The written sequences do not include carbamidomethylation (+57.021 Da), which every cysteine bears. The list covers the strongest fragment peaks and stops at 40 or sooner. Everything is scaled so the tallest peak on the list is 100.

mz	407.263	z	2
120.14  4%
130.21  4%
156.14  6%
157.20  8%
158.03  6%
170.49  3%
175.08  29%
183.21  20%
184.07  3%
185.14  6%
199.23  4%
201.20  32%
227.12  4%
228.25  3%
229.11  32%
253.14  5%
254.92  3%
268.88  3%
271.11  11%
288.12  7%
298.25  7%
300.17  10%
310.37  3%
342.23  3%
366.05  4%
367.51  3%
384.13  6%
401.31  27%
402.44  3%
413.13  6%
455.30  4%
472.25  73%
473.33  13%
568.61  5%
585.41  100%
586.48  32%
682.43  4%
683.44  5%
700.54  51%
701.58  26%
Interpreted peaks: {"175.08": "y1 +R", "288.12": "y2 +L", "401.31": "y3 +L", "472.25": "y4 +A", "585.41": "y5 +L", "700.54": "y6 +D", "229.11": "b2 +ID", "342.23": "b3 +L", "413.13": "b4 +A", "157.20": "y1-H2O", "271.11": "y2-NH3", "455.30": "y4-NH3", "682.43": "y6-H2O", "683.44": "y6-NH3", "201.20": "a2", "402.44": "y3 M+1", "473.33": "y4 M+1", "586.48": "y5 M+1", "701.58": "y6 M+1"}
Call: IDLALLR
How sure: leaning, 65%
Other candidates: LDIAILR (doubtful, 30%)
Measured neutral mass: 812.511 Da

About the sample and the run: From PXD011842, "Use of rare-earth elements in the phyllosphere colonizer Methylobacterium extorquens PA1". The sample originates from Methylorubrum extorquens PA1. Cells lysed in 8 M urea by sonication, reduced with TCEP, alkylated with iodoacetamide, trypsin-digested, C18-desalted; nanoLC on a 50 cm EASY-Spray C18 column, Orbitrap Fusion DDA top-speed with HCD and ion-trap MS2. Experimental condition: strain: PA1; material: bacterial cells. Proteolysis was carried out with trypsin. Spectra were recorded on Orbitrap Fusion using HCD fragmentation. Fragment masses are of low resolution, good to about 0.5 m/z.